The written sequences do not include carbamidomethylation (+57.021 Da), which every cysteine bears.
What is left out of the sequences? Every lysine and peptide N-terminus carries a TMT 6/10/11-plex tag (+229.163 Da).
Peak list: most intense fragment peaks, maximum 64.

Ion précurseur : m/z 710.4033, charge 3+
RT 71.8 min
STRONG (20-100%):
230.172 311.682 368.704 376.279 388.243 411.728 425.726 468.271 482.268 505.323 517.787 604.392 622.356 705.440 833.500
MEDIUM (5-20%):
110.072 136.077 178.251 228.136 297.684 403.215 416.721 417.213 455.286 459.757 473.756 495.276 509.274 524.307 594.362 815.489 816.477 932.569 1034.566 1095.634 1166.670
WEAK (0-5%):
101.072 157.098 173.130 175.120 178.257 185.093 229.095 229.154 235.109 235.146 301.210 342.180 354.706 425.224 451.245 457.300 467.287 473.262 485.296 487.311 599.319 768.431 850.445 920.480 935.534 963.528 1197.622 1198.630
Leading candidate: ASPHNNLAYVQTVEK (0.99)
Molecular formula: C89[13C]8H155N23[15N]2O28
Calculated mass: 2128.1682 Da
Mass error: +9.3 ppm
Share of listed intensity explained: 80%
Bond coverage: 14 of 14
Source protein: NADH-quinone oxidoreductase subunit D (nuoD, Q24UB8)
Protein's organism: Desulfitobacterium hafniense
Measured neutral mass: 2128.188 Da
Specificity: one end was not made by the enzyme
Stretches of unproven order: none
What each peak is:
* 101.07 = imm Q
* 110.07 = imm H
* 136.08 = imm Y
* 157.10 = internal SP-CO
* 185.09 = internal SP
* 228.14 = internal NL
* 229.10 = internal NN
* 230.17 = intact tag
* 235.11 = internal AY
* 301.21 = b1
* 311.68 = b4^2
* 342.18 = internal NNL
* 368.70 = b5^2
* 376.28 = y1
* 388.24 = b2
* 416.72 = b6-H2O^2
* 417.21 = b6-NH3^2
* 425.73 = b6^2
* 457.30 = a3
* 467.29 = b3-H2O
* 473.26 = b7-H2O^2
* 473.76 = b7-NH3^2
* 482.27 = b7^2
* 485.30 = b3
* 487.31 = y2-H2O
* 505.32 = y2
* 509.27 = b8-NH3^2
* 517.79 = b8^2
* 594.36 = a4
* 599.32 = b9^2
* 604.39 = y3
* 622.36 = b4
* 705.44 = y4
* 815.49 = y5-H2O
* 816.48 = y5-NH3
* 833.50 = y5
* 850.45 = b6
* 932.57 = y6
* 935.53 = a7
* 963.53 = b7
* 1034.57 = b8
* 1095.63 = y7
* 1166.67 = y8
* 1197.62 = b9
* 1198.63 = b9 isotope

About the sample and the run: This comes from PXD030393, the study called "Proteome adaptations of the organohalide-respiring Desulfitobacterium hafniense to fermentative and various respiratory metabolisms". Biological source: Desulfitobacterium hafniense DCB-2. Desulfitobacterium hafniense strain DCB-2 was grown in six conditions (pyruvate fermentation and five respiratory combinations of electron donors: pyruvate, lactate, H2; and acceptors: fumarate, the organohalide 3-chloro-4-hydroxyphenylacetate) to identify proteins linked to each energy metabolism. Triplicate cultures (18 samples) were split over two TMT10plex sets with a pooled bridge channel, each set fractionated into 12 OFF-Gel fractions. Conditions of this sample: strain: DCB-2; material: cells; extract: OFF-Gel peptide fraction; fraction: 09. enzyme=trypsin. MS2 spectra: HCD, acquired on Orbitrap Fusion Lumos.